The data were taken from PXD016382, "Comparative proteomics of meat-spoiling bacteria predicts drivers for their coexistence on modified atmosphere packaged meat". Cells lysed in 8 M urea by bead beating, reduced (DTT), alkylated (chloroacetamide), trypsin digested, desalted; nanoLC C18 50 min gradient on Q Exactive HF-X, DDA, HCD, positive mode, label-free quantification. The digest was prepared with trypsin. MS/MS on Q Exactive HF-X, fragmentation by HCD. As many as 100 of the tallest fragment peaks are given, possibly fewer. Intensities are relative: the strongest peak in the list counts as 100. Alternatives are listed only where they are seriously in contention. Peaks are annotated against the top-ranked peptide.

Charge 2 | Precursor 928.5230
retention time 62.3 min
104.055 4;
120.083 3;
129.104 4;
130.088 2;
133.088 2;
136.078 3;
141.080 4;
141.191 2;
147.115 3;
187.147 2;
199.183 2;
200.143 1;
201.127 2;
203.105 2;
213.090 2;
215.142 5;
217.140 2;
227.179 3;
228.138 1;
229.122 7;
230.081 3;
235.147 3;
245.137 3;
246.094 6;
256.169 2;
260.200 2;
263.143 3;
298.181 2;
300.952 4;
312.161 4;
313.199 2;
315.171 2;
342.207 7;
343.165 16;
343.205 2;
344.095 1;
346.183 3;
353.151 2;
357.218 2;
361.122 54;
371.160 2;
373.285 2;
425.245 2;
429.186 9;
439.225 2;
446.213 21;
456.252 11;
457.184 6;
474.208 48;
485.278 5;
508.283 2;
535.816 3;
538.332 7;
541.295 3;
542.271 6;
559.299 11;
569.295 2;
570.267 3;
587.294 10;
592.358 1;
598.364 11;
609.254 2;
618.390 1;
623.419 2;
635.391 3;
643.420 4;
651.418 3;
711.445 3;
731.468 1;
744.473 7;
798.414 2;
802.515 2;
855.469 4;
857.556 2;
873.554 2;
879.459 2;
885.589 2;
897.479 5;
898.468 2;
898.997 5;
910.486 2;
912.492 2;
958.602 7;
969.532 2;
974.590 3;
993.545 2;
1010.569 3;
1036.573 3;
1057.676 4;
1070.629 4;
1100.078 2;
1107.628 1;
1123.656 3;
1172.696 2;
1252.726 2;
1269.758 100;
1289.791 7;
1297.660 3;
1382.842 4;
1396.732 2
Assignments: y1 = 147.115, y2 = 260.200, y3 = 373.285, y6 = 643.420, y7 = 744.473, y8 = 857.556, y9 = 958.602, y10 = 1057.676, y11 = 1172.696, y12 = 1269.758, y13 = 1382.842, b2 = 246.094, b3 = 361.122, b4 = 474.208, b5 = 587.294, y1-H2O = 129.104, y1-NH3 = 130.088, y12-NH3 = 1252.726, b3-NH3 = 344.095, b4-NH3 = 457.184, b5-NH3 = 570.267, a4 = 446.213, a5 = 559.299, int. TI-CO = 187.147, int. LI-CO = 199.183, int. VT = 201.127, int. PD = 213.090, int. TI = 215.142, int. LI = 227.179, int. DL = 229.122, int. ND = 230.081, int. PDV = 312.161, int. DLI = 342.207, int. NDL = 343.165, int. IPDV = 425.245, int. NDLI = 456.252, imm. M = 104.055
Possible identities: {"MNDLIPDVTITGNVLLK": "confident"}
Formula: C82H142N20O26S; Share of listed intensity explained: 68%; Bonds covered: 13 of 16; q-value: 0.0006; Protein: Phosphate ABC transporter ATP-binding protein PstB (pstB, A0AAW9K905); Location: 56-72; Observed mass: 1855.031 Da